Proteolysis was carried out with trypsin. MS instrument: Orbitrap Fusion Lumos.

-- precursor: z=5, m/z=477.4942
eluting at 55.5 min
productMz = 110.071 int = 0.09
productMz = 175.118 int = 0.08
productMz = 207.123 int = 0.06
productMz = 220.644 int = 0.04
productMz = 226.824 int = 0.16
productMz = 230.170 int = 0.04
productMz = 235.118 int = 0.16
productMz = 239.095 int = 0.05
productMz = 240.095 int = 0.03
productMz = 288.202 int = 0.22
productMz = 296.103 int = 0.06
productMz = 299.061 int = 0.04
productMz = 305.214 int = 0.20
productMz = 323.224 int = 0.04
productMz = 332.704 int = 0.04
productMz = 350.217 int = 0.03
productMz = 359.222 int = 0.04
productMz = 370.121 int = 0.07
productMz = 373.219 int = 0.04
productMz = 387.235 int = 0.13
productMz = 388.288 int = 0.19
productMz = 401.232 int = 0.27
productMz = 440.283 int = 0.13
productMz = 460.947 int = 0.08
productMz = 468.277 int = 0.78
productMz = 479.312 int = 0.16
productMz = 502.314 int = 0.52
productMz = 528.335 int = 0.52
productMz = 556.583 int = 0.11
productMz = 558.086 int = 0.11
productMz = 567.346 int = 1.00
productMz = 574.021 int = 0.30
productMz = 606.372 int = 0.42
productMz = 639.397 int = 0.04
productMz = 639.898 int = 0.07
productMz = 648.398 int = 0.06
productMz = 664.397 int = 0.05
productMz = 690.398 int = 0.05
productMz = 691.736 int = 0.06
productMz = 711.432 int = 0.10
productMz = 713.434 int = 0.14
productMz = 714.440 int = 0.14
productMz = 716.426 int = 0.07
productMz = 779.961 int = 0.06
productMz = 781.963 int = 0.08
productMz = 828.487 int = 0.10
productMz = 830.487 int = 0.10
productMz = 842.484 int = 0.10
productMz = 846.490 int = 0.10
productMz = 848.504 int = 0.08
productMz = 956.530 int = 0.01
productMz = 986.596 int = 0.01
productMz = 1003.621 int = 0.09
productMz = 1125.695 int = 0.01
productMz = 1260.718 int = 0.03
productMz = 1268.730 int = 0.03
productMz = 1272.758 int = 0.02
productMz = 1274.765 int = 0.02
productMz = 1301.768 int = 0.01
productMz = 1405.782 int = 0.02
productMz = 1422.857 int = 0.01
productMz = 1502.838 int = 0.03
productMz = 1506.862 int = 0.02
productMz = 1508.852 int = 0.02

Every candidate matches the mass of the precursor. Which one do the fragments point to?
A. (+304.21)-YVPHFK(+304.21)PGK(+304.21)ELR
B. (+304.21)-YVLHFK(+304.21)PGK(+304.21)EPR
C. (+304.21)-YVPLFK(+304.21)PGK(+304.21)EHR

Option A: (+304.21)-YVPHFK(+304.21)PGK(+304.21)ELR. For the b and y ions, the match counts are 14 for A, 5 for B and 7 for C.

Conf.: 99%
Peak assignments:
110.071 immonium H
175.118 y1
207.123 PH-CO internal
235.118 PH internal
288.202 y2
305.214 tag ion
401.232 b4 2+
440.283 a1
460.947 b6 3+
468.277 b1
479.312 y7 3+
502.314 y6 2+
528.335 y8 3+
567.346 b2
574.021 y9 3+
606.372 y10 3+
639.397 y11 3+
664.397 b3
716.426 PGK(+304.21)E internal
986.596 y6-NH3
1003.621 y6